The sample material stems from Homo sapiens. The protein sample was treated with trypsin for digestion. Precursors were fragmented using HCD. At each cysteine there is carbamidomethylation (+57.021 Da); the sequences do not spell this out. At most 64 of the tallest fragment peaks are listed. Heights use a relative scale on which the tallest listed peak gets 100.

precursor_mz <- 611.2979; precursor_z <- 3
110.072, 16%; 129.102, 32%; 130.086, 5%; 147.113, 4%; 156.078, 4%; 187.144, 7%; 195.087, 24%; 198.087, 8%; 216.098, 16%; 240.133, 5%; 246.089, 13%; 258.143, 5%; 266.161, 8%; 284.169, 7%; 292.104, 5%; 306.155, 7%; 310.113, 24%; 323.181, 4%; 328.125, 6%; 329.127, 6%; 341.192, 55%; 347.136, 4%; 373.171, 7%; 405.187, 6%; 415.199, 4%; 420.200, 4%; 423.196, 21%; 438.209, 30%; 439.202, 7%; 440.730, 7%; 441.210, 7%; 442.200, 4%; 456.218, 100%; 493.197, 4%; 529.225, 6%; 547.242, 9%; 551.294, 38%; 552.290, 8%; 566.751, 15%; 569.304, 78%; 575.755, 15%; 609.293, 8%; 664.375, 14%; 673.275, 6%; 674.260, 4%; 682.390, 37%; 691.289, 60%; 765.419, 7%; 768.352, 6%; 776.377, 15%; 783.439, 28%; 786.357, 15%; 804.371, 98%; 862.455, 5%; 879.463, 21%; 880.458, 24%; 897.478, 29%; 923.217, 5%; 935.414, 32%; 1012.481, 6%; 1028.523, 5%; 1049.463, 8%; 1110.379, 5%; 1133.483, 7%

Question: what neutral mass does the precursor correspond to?
1830.872 Da, where the mass equals 3 times (m/z − 1.00728).

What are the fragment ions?
147.113 (y1 +K); 284.169 (y2 +H); 341.192 (y3 +G); 456.218 (y4 +N[Deamidated]); 569.304 (y5 +L); 682.390 (y6 +L); 783.439 (y7 +T); 897.478 (y8 +N); 1028.523 (y9 +M); 258.143 (b2 +KE); 373.171 (b3 +D); 547.242 (b5 +SS); 691.289 (b7 +SG); 804.371 (b8 +L); 935.414 (b9 +M); 1049.463 (b10 +N); 575.755 (b11²⁺ +T); 129.102 (y1-H2O); 130.086 (y1-NH3); 266.161 (y2-H2O); 323.181 (y3-H2O); 438.209 (y4-H2O); 439.202 (y4-NH3); 765.419 (y7-H2O); 879.463 (y8-H2O); 880.458 (y8-NH3); 440.730 (y8-NH3²⁺); 240.133 (b2-H2O); 442.200 (b4-H2O); 529.225 (b5-H2O); 673.275 (b7-H2O); 674.260 (b7-NH3); 786.357 (b8-H2O); 1133.483 (b11-NH3); 566.751 (b11-H2O²⁺); 776.377 (a8); 195.087 (int GH); 198.087 (int NT-H2O); 216.098 (int NT); 246.089 (int MN); 310.113 (int N[Deamidated]GH); 329.127 (int MNT-H2O); 347.136 (int MNT); 423.196 (int LN[Deamidated]GH); 110.072 (immonium H)

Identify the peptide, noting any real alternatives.
KEDSSSGLMNTLLN[Deamidated]GHK
Confidence in the match: secure, 99%

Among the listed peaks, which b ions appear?
b2, b3, b5, b7, b8, b9, b10 and b11.